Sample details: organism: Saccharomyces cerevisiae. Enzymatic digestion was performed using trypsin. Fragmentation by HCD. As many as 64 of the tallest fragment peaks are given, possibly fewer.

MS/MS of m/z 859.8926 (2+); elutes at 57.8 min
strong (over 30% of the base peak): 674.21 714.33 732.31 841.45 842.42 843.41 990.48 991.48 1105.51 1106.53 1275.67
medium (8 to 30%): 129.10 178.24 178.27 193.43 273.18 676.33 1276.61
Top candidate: HNSLFDYLDHTDNK
Match probability: 0.90
Error: +0.6 ppm
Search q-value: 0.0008
Observed mass: 1717.771 Da
Identified fragments: y1-H2O at 129.10, b6 at 714.33, y7 at 842.42, b8 at 990.48, b8 isotope at 991.48, b9 at 1105.51